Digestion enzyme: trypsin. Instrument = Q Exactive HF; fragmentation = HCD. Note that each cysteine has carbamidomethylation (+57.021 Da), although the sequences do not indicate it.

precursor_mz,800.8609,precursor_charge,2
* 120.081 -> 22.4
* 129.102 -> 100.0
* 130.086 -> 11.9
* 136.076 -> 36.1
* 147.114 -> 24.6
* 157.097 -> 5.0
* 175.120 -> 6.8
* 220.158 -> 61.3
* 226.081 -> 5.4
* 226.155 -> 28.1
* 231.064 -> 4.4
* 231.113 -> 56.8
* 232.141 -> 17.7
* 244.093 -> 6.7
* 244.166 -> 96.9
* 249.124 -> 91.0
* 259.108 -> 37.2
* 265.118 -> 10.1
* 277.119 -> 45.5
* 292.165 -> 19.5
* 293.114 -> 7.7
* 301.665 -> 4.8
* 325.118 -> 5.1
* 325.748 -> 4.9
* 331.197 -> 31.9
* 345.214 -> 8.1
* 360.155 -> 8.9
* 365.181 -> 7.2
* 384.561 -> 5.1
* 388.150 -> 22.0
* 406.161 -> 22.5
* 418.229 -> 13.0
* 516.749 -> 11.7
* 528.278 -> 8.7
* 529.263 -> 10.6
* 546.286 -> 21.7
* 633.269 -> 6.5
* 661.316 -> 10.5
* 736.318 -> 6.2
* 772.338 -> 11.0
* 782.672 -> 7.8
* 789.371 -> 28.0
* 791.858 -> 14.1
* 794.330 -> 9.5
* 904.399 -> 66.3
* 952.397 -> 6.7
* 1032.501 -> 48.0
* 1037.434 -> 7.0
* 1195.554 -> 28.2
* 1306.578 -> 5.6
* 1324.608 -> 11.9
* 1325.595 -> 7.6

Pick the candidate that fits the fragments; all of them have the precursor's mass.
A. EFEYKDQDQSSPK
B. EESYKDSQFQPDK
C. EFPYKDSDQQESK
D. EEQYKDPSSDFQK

Answer: A
Tally of matched b and y ions: 14 for A, 1 for B, 3 for C and 1 for D.

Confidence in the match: 0.99
Explained peaks:
147.11: y1
244.17: y2
331.20: y3
418.23: y4
546.29: y5
661.32: y6
789.37: y7
904.40: y8
1032.50: y9
516.75: y9^2
1195.55: y10
1324.61: y11
277.12: b2
406.16: b3
129.10: y1-H2O
130.09: y1-NH3
226.16: y2-H2O
528.28: y5-H2O
529.26: y5-NH3
772.34: y7-NH3
1306.58: y11-H2O
259.11: b2-H2O
388.15: b3-H2O
794.33: b6-H2O
1037.43: b8-H2O
249.12: a2
791.86: precursor-H2O^2
244.09: internal-DQ
265.12: internal-EY-CO
292.17: internal-YK
293.11: internal-EY
120.08: immonium F
136.08: immonium Y